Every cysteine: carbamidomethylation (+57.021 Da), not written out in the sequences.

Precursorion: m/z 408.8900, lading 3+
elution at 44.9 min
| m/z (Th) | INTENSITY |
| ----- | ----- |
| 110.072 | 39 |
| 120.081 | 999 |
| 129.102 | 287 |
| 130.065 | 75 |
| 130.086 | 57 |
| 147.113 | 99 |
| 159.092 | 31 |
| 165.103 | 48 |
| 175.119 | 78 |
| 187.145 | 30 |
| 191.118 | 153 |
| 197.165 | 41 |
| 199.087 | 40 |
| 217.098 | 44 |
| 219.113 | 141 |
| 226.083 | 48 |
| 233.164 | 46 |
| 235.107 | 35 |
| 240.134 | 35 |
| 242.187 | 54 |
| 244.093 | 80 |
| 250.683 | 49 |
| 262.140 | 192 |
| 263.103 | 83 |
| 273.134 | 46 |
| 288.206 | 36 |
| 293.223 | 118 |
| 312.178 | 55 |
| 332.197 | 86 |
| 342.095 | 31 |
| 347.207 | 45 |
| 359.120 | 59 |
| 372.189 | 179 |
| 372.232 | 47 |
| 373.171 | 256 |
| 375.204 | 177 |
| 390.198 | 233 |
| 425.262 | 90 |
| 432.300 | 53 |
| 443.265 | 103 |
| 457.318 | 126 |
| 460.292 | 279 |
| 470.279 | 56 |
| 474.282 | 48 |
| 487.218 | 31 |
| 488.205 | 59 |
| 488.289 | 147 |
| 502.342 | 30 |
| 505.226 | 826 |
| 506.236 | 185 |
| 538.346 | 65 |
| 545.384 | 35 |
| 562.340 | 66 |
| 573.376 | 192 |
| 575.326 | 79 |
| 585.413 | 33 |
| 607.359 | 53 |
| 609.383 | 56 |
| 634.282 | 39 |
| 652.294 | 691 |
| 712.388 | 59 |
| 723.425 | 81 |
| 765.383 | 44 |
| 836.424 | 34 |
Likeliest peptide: LKFALFDQDK
P(correct): 90%
Mods: none
Calculated monoisotopic mass: 1223.6550 Da
Error: -5.6 ppm
Bond coverage: 7 of 9
Taxon: Homo sapiens
Observed mass: 1223.648 Da
Interpreted peaks: [(120.081, "Imm-F"), (129.102, "y1-H2O"), (130.086, "y1-NH3"), (147.113, "y1"), (191.118, "int FA-CO"), (219.113, "int FA"), (235.107, "int FD-CO"), (242.187, "b2"), (244.093, "int DQ"), (262.140, "y2"), (263.103, "int FD"), (332.197, "int FAL"), (347.207, "int KFA"), (359.120, "int DQD"), (372.189, "y3-H2O"), (372.232, "b3-NH3"), (373.171, "y3-NH3"), (390.198, "y3"), (432.300, "a4"), (443.265, "b4-NH3"), (460.292, "b4"), (487.218, "y4-H2O"), (505.226, "y4"), (545.384, "a5"), (573.376, "b5"), (634.282, "y5-H2O"), (652.294, "y5"), (765.383, "y6")]

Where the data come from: Species sampled: Homo sapiens. Protein digestion was performed with trypsin. Dissociation method: HCD.